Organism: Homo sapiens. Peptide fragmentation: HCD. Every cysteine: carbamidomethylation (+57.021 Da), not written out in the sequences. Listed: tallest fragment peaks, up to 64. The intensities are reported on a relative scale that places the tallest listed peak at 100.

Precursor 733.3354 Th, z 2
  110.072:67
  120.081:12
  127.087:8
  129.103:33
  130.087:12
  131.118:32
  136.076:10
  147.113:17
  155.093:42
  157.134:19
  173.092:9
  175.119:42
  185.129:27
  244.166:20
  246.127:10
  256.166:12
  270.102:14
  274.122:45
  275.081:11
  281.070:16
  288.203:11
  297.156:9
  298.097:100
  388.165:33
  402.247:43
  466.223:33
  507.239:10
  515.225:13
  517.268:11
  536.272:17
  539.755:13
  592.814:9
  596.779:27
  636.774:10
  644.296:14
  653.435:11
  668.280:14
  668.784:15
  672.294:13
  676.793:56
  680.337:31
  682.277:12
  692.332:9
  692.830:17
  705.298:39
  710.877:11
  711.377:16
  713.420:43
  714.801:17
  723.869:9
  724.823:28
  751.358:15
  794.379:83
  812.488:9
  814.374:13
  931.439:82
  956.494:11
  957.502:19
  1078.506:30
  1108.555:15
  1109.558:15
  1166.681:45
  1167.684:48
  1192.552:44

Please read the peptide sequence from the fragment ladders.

The precursor at m/z 733.3354, charge 2+, has a neutral mass of 1464.656 Da.

y-ion series, C-terminus onward, starting at 19.018 (water plus a proton):
y1 175.119: +156.101 = R
y2 288.203: +113.084 = L/I
y3 402.247: +114.044 = N
y4 517.268: +115.021 = D
y5 680.337: +163.069 = Y
y6 794.379: +114.042 = N
y7 931.439: +137.060 = H
y8 1078.506: +147.067 = F
y9 1192.552: +114.046 = N
Step from the final y ion to the whole peptide (MH+): 273.11 = a gap (could be C(+57.02) + L/I, or S + W, in either order)

b fragments, read from the N-terminus, starting with one proton (1.007):
b2 274.122: +273.115 = a gap (could be C(+57.02) + L/I, or S + W, in either order)
b3 388.165: +114.043 = N
b5 672.294: +284.129 = a gap (could be F + H, in either order)

From these steps alone: [273.115 Da]NFHNYDNLR. Leu and Ile weigh the same, so both are written L.

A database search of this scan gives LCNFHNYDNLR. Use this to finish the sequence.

273.115 = LC[Carbamidomethyl] (calculated 273.115)
Its calculated mass is 1464.657 Da, and the precursor gives 1464.656.

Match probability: 99%
Identified fragments: 175.119 is y1; 288.203 is y2; 402.247 is y3; 517.268 is y4; 680.337 is y5; 794.379 is y6; 931.439 is y7; 466.223 is y7^2; 1078.506 is y8; 539.755 is y8^2; 1192.552 is y9; 596.779 is y9^2; 676.793 is y10^2; 274.122 is b2; 388.165 is b3; 672.294 is b5; 668.280 is y10-17^2; 246.127 is a2; 644.296 is a5; 724.823 is precursor-17^2; 275.081 is internal-CN; 110.072 is imm. H; 120.081 is imm. F; 136.076 is imm. Y; 668.784 is y10-17^2 13C